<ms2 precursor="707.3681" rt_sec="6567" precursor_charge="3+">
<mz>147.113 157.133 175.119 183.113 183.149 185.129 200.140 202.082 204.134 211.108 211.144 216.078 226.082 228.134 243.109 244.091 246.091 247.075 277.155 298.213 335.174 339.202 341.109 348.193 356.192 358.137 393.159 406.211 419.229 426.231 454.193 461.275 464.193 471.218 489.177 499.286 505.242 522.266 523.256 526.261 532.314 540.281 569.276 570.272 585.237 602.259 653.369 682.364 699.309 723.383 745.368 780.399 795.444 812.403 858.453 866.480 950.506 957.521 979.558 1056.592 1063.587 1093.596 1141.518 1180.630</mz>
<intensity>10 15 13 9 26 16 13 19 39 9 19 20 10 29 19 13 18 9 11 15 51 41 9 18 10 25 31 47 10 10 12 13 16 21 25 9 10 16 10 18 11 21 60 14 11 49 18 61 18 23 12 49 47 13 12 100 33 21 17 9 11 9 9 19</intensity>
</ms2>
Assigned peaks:
m/z 147.113: y(1)+ +K
m/z 204.134: y(2)+ +G
m/z 335.174: y(3)+ +M
m/z 406.211: y(4)+ +A
m/z 569.276: y(5)+ +Y
m/z 682.364: y(6)+ +L
m/z 795.444: y(7)+ +I
m/z 866.480: y(8)+ +A
m/z 979.558: y(9)+ +I
m/z 1093.596: y(10)+ +N
m/z 1180.630: y(11)+ +S
m/z 228.134: b(2)+ +IN
m/z 356.192: b(3)+ +Q
m/z 471.218: b(4)+ +D
m/z 602.259: b(5)+ +M
m/z 699.309: b(6)+ +P
m/z 812.403: b(7)+ +L
m/z 1141.518: b(10)+ +QSN
m/z 211.108: b(2)-NH3+
m/z 454.193: b(4)-NH3+
m/z 585.237: b(5)-NH3+
m/z 200.140: a(2)+
m/z 157.133: int. IA-CO
m/z 183.149: int. PL-CO
m/z 185.129: int. IA
m/z 202.082: int. SN
m/z 211.144: int. PL
m/z 243.109: int. NQ
m/z 244.091: int. QD
m/z 247.075: int. DM
m/z 277.155: int. LY
m/z 298.213: int. IAI
m/z 339.202: int. PLQ
m/z 348.193: int. LYA
m/z 358.137: int. NQD
m/z 426.231: int. PLQS
m/z 461.275: int. AILY
m/z 489.177: int. NQDM
m/z 540.281: int. PLQSN
Proposed sequence: INQDMPLQSNIAILYAMGK
Reliability: almost certain
Other contenders: n/a
Chemical formula: C93H154N24O28S2
Monoisotopic mass: 2119.0806 Da
Share of listed intensity explained: 70%
Backbone bonds with an ion: 17 of 18
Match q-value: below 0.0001
Species: Streptococcus mutans
Neutral mass: 2119.082 Da
Order not shown by the fragments: I1-N2
Probable co-eluting peptide: IKSDSDVLVVIGIGGSYLGAR (3+), giving y(1)+ 175.119, y(7)+ 723.383, b(7)+ 745.368, y(8)+ 780.399, b(8)+ 858.453, y(10)+ 950.506, b(9)+ 957.521, b(10)+ 1056.592, y(11)+ 1063.587

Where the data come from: organism=Streptococcus mutans serotype C. The proteins were cleaved with trypsin. What were the spectra measured on? Q Exactive HF.